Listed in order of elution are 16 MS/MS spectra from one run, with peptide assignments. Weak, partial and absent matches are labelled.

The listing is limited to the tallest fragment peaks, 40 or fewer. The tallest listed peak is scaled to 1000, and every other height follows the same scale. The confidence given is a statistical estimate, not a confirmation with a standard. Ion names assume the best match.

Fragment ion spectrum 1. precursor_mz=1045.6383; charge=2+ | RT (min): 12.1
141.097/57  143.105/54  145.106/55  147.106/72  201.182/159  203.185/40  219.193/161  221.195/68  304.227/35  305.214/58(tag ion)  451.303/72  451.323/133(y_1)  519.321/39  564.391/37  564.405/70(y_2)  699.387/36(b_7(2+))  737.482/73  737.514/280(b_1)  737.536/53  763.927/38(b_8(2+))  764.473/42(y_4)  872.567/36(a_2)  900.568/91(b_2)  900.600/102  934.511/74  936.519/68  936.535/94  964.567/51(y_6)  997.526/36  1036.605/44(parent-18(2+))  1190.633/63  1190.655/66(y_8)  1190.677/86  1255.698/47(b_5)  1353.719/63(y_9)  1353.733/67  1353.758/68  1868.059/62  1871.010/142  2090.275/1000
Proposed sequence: (itraq8)-K(itraq8)YPEEAAELK(itraq8), probability 99%
Modified residues: an iTRAQ 8-plex tag on the N-terminus, an iTRAQ 8-plex tag on K1 and an iTRAQ 8-plex tag on K10; From protein: transketolase (Ahy_B09g099515, A0A444XUY6)

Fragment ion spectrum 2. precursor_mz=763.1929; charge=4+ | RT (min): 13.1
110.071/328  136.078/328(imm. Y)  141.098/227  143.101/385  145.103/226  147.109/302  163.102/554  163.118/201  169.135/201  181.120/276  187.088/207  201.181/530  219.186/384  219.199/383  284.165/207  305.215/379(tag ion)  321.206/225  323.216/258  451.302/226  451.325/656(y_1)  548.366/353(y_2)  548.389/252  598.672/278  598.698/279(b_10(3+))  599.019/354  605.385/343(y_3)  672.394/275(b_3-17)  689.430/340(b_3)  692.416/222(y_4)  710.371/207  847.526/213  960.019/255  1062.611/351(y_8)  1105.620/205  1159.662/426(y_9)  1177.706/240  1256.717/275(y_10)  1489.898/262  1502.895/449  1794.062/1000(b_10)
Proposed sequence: (itraq8)-RLDGK(itraq8)PLNYQPPPVSSSGPK(itraq8), probability 90%
Modified residues: an iTRAQ 8-plex tag on the N-terminus, an iTRAQ 8-plex tag on K5 and an iTRAQ 8-plex tag on K20; From protein: Ubiquitin fusion degradation protein (Ahy_B03g062462, A0A444ZU76)

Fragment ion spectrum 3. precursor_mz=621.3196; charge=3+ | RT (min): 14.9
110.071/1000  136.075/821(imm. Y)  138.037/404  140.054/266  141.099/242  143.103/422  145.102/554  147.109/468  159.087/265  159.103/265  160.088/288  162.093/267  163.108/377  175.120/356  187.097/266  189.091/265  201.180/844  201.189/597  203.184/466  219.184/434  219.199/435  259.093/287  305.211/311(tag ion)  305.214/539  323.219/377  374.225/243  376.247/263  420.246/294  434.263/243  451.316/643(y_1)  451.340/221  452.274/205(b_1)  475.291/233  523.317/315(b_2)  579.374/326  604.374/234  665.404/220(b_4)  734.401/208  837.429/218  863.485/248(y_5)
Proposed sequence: (itraq8)-FAAANGYPEDAK(itraq8), probability 90%
Modified residues: an iTRAQ 8-plex tag on the N-terminus and an iTRAQ 8-plex tag on K12

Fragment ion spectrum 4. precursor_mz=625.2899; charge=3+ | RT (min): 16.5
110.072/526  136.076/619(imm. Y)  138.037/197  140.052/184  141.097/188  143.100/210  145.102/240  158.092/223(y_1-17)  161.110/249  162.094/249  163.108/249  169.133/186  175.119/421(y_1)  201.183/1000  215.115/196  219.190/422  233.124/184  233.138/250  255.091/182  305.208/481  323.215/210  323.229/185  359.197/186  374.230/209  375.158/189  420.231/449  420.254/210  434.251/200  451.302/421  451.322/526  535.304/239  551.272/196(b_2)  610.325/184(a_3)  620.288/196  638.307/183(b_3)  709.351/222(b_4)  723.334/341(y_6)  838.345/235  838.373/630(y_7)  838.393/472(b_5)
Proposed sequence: (itraq8)-DMSAEVVDSNPYSR, probability 99%
Modified residues: an iTRAQ 8-plex tag on the N-terminus

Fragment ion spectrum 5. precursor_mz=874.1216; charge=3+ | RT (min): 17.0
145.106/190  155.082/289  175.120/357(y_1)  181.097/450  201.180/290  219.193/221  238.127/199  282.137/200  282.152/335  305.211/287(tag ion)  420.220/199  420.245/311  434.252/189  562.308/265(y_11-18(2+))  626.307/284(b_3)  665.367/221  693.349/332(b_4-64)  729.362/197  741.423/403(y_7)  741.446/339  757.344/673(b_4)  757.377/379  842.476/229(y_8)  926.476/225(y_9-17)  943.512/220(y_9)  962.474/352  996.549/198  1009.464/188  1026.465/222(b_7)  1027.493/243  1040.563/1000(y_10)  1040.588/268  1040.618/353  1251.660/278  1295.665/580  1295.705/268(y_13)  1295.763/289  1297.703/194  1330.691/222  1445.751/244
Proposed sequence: (itraq8)-SM(ox)SMPATPTTPGTPTTPLSATPR, probability 85%; or (itraq8)-SMSM(ox)PATPTTPGTPTTPLSATPR, probability 5%
The site of the modification is ambiguous.
Modified residues: an iTRAQ 8-plex tag on the N-terminus and oxidation on M2

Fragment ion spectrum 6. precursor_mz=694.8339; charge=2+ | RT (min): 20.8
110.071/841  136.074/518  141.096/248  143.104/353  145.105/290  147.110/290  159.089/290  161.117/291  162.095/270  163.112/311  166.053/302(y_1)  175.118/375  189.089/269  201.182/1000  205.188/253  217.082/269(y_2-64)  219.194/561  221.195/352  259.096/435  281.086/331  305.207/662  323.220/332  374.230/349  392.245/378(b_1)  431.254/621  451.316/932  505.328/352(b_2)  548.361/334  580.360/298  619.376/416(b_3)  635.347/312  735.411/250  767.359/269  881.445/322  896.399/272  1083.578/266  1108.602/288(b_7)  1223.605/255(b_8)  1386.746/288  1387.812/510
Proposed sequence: (itraq8)-SINFDQVDM(ox), probability 90%
Modified residues: an iTRAQ 8-plex tag on the N-terminus and oxidation on M9

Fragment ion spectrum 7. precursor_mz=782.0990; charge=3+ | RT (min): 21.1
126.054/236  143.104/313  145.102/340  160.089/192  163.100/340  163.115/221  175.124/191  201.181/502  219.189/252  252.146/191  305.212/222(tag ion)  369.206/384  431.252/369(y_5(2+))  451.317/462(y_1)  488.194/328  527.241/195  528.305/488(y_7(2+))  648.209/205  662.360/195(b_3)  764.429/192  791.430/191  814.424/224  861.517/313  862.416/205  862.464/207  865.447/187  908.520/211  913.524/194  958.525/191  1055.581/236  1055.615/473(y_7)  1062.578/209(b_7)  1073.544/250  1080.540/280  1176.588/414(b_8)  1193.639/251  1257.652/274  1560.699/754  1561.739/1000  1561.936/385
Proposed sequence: (itraq8)-VEEAETVNIPPPPTDK(itraq8), probability 90%
Modified residues: an iTRAQ 8-plex tag on the N-terminus and an iTRAQ 8-plex tag on K16

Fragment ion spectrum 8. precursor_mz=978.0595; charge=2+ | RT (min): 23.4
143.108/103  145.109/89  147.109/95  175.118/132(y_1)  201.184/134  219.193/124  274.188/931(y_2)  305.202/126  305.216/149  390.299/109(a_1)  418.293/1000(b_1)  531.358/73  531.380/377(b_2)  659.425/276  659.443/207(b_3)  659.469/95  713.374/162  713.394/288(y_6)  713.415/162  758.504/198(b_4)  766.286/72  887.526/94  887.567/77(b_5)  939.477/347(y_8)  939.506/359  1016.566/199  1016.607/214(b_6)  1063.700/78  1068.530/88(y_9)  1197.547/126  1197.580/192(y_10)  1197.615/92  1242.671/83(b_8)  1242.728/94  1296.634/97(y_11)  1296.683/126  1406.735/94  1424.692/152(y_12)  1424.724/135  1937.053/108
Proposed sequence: (itraq8)-IIQVEEPEPQVDVR, probability 99%
Modified residues: an iTRAQ 8-plex tag on the N-terminus

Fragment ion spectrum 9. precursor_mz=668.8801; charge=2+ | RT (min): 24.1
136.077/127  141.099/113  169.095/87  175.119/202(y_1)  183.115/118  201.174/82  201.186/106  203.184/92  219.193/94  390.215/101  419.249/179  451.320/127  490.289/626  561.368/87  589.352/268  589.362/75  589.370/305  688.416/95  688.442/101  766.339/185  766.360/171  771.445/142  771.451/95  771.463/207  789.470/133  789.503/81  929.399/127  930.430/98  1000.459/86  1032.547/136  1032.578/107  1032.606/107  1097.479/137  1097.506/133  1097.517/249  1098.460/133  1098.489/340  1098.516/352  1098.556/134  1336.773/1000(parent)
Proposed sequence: (itraq8)-SSVLESVVGR, probability 60%

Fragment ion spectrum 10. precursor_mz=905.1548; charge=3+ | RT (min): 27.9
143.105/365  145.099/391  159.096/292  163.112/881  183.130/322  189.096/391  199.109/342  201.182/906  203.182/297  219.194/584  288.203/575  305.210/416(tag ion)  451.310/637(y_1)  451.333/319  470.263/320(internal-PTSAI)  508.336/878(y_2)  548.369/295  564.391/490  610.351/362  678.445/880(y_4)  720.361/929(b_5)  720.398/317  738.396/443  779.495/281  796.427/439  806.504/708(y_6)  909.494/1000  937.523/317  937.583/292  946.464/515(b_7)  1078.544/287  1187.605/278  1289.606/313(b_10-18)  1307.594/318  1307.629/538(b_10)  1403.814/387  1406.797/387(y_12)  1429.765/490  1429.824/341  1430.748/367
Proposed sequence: (itraq8)-GGPGM(ox)PEM(ox)LTPTSAIMGAGLGK(itraq8), probability 90%
Modified residues: an iTRAQ 8-plex tag on the N-terminus, oxidation on M5, oxidation on M8 and an iTRAQ 8-plex tag on K22; From protein: dihydroxy-acid dehydratase (Ahy_A04g021271, A0A445DJW8)

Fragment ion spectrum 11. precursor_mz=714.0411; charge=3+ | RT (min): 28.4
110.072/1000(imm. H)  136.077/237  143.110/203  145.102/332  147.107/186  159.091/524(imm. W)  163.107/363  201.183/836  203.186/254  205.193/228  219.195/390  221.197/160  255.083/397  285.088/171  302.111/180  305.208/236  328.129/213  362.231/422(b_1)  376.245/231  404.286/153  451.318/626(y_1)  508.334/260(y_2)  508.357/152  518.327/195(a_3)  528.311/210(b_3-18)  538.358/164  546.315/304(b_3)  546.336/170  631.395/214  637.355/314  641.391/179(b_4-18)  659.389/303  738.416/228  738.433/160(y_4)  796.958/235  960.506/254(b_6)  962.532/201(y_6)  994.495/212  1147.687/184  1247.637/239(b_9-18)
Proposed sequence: (itraq8)-GPSIWDAFSHTEGK(itraq8), probability 99%
Modified residues: an iTRAQ 8-plex tag on the N-terminus and an iTRAQ 8-plex tag on K14

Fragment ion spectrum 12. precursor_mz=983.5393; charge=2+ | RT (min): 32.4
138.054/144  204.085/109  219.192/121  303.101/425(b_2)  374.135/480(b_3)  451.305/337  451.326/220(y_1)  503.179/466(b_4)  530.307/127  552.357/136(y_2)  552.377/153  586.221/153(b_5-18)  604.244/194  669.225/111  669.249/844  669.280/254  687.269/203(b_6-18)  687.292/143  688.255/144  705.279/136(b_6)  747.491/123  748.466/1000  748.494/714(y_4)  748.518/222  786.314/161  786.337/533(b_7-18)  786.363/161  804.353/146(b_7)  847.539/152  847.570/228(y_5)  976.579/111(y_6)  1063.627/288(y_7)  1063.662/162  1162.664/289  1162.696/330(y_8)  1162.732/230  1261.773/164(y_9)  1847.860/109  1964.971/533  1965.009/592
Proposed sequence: (ac)-MEAETTVVSEVPVTK(itraq8), probability 99%
Modified residues: acetylation on the N-terminus and an iTRAQ 8-plex tag on K15

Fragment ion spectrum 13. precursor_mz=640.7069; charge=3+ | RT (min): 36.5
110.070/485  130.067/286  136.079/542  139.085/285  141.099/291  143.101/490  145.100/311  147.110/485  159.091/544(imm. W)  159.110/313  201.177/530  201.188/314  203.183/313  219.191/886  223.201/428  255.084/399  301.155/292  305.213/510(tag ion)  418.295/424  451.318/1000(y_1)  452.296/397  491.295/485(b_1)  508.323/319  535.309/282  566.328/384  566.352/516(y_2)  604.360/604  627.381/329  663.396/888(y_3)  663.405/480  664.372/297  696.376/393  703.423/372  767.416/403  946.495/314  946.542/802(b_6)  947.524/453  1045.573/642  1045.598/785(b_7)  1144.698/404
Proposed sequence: (itraq8)-WLVEGGVVLPDK(itraq8), probability 99%
Modified residues: an iTRAQ 8-plex tag on the N-terminus and an iTRAQ 8-plex tag on K12

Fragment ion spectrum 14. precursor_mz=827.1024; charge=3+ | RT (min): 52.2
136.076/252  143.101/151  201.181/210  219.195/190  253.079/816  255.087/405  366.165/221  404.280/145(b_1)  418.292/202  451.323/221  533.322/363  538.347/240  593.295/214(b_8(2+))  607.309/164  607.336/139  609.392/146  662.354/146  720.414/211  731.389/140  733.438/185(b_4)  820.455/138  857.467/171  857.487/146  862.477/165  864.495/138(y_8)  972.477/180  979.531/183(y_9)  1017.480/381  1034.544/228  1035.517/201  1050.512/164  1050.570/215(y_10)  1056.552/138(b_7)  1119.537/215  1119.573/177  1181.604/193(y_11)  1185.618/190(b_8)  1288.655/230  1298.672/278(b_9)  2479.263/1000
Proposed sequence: (itraq8)-VITDHGEELMADTVLFATGR, probability 90%
Modified residues: an iTRAQ 8-plex tag on the N-terminus

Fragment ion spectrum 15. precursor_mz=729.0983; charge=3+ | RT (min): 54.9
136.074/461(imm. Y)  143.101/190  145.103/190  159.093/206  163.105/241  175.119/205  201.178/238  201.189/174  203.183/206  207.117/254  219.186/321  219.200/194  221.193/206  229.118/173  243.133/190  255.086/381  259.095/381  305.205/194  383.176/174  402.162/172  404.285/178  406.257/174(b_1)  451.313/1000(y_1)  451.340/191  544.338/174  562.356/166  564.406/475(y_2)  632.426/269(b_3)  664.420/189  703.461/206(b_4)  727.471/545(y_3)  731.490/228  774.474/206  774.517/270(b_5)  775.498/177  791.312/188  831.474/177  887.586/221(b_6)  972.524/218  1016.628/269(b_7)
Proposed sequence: (itraq8)-TLLAALEAEELYLK(itraq8), probability 99%
Modified residues: an iTRAQ 8-plex tag on the N-terminus and an iTRAQ 8-plex tag on K14

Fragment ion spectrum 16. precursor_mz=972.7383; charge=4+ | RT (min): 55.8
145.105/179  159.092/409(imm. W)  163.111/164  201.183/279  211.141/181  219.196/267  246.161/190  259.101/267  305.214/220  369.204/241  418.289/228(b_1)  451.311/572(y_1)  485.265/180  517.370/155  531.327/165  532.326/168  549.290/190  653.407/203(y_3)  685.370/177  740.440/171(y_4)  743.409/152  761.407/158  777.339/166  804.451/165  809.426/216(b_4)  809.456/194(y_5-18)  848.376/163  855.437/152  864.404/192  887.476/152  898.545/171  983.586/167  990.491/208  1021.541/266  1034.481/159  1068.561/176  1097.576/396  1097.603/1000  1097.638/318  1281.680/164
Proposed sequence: (itraq8)-IFDEPNWGTFDTNDDIDSVWGFNASSTTK(itraq8), probability 60%

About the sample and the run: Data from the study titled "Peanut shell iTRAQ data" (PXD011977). Sample species: Arachis hypogaea. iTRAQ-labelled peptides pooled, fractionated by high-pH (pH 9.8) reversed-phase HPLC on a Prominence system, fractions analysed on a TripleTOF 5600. Recorded for this sample: run type: fraction series; material: shell; extract: high-pH reversed-phase peptide fraction; itraq channels: mixed treatment conditions. Proteins were cut into peptides with trypsin. Measurements were performed with TripleTOF 5600 as the instrument.